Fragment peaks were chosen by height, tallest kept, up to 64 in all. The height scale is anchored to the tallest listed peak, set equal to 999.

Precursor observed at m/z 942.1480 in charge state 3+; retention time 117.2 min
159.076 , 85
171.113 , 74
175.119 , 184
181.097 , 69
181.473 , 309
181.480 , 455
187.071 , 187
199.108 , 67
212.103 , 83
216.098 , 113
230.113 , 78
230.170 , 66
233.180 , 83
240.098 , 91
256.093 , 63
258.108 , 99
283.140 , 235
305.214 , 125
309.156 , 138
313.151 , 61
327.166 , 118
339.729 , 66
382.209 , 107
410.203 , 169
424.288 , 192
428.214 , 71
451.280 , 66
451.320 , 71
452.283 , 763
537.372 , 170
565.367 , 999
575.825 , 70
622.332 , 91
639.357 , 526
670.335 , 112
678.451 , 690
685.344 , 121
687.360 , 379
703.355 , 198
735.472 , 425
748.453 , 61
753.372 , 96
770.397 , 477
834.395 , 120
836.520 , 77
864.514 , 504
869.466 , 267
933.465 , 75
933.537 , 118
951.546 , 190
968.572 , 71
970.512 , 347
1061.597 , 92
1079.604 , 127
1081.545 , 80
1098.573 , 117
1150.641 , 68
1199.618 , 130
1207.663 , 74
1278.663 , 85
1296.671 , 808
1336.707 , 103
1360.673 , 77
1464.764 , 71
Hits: {"[+304.2071]-FIIGESQAGEQPTQTVM[+15.9949]PGQVMR": "80%", "[+304.2071]-FIIGESQAGEQPTQTVMPGQVM[+15.9949]R": "20%"}
Same sequence; the site is what is uncertain.
Measured neutral mass: 2823.422 Da
Matched peaks (top candidate): 175.119 [y1]; 687.360 [y6]; 834.395 [y7]; 933.465 [y8]; 1360.673 [y12]; 452.283 [b1]; 565.367 [b2]; 678.451 [b3]; 735.472 [b4]; 864.514 [b5]; 951.546 [b6]; 1079.604 [b7]; 1150.641 [b8]; 1207.663 [b9]; 1336.707 [b10]; 1464.764 [b11]; 670.335 [y6-NH3]; 770.397 [y7-CH4SO]; 869.466 [y8-CH4SO]; 970.512 [y9-CH4SO]; 1098.573 [y10-CH4SO]; 1199.618 [y11-CH4SO]; 1296.671 [y12-CH4SO]; 933.537 [b6-H2O]; 1061.597 [b7-H2O]; 424.288 [a1]; 537.372 [a2]; 836.520 [a5]; 159.076 [internal-GE-CO]; 171.113 [internal-IG]; 181.097 [internal-PT-H2O]; 187.071 [internal-GE]; 199.108 [internal-PT]; 212.103 [internal-TQ-H2O]; 216.098 [internal-SQ]; 230.113 [internal-TQ]; 240.098 [internal-EQ-H2O]; 258.108 [internal-EQ]; 283.140 [internal-PGQ]; 309.156 [internal-QPT-H2O]; 327.166 [internal-QPT]; 382.209 [internal-PGQV]; 428.214 [internal-PTQT]; 305.214 [tag ion]

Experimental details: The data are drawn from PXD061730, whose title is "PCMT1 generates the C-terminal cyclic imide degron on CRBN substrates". Organisms in this study: Homo sapiens and Mus musculus. Digested with trypsin. MS/MS on Orbitrap Eclipse, fragmentation by HCD.